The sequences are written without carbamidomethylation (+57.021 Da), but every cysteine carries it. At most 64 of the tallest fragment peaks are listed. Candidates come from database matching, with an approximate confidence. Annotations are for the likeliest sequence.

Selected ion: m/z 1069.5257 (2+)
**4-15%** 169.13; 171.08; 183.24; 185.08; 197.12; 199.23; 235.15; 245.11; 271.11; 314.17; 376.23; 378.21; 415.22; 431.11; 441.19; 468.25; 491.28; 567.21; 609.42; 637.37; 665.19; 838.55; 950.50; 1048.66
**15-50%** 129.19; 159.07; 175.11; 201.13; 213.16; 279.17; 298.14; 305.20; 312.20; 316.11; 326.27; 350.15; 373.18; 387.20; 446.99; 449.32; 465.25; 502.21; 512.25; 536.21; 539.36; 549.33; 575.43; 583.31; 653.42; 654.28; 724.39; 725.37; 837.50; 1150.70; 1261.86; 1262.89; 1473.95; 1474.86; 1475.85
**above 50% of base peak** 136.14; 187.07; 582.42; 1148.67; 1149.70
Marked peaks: y1+ at 175.11; y4+ at 582.42; y5+ at 653.42; y6+ at 724.39; y7+ at 837.50; y8+ at 950.50; y10+ at 1148.67; y11+ at 1261.86; y13+ at 1473.95; b2+ at 187.07; b3+ at 350.15; b4+ at 465.25; b5+ at 536.21; b6+ at 665.19; y2-NH3+ at 305.20; y3-NH3+ at 468.25; b2-H2O+ at 169.13; a2+ at 159.07; a6+ at 637.37; immonium Y at 136.14; y4+ isotope at 583.31; y5+ isotope at 654.28; y6+ isotope at 725.37; y7+ isotope at 838.55; y10+ isotope at 1149.70; y11+ isotope at 1262.89; y13+ isotope at 1474.86
Sequence: DAYDAEPDLPTLLAAPYFR [almost certain]
Modified residues: none; Chemical formula: C99H144N22O31; Theoretical neutral mass: 2137.0368 Da; Intensity explained: 59%; Cleavages seen: 13 of 18; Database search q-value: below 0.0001; Taxon: Mycolicibacterium smegmatis; Observed mass: 2137.037 Da; Residues the ladder does not order: D1-A2, P7-D8, P10-T11, P16-F18

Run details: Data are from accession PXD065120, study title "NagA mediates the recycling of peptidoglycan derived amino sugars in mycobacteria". Species: Mycolicibacterium smegmatis. Whole-cell proteomics of Mycobacterium smegmatis wild type and a nagA deletion mutant grown in 7H9 medium to mid-exponential phase. The study asks how loss of the GlcNAc-6-P deacetylase NagA changes cell wall related protein abundance. Sample conditions: material: whole cells; medium: Middlebrook 7H9; time: mid-exponential phase (OD600 0.8); genotype: wild type. Enzyme used for proteolysis: trypsin. Spectra from Orbitrap Fusion. Fragment masses are of low resolution, good to about 0.5 m/z.